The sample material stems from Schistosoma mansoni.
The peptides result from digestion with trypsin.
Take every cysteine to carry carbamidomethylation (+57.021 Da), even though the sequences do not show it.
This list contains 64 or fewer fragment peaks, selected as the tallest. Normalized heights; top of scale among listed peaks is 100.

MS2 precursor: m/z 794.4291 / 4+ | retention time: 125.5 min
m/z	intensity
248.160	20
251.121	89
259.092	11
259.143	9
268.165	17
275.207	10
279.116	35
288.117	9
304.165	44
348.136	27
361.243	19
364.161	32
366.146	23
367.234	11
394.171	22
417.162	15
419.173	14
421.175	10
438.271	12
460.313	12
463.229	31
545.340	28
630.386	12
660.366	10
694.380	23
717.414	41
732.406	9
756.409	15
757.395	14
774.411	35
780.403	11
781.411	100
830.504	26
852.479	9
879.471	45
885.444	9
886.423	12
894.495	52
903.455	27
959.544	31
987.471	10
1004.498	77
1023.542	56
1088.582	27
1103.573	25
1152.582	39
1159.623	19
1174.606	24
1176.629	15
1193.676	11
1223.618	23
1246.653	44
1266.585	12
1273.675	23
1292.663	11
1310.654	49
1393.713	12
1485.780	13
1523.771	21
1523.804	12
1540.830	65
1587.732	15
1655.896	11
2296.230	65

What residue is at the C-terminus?
Lysine, K.

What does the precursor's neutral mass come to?
Taking the proton mass 1.00728 off the m/z and then multiplying by 4 gives 3173.687 Da.

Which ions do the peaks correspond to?
y2	275.207
y5	545.340
y6	660.366
y7	774.411
y8	903.455
y9	1004.498
y10	1103.573
y11	1174.606
y12	1273.675
y15	1540.830
y22	2296.230
b3	304.165
b7	780.403
b8	879.471
b11	1176.629
y8-H2O	885.444
y8-NH3	886.423
y9-NH3	987.471
y15-NH3	1523.804
int(PGI)	268.165
int(PEH)	364.161
int(GVLP)	367.234
int(PGIVA)	438.271
int(PEHV)	463.229

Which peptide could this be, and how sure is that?
FGVLPEHVPTVGCLKPGIVAVTENDGNVKK (99%)

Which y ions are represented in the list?
y2, y5, y6, y7, y8, y9, y10, y11, y12, y15 and y22.

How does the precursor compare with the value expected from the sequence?
Against the calculated m/z of 794.4300, the error is -1.1 ppm.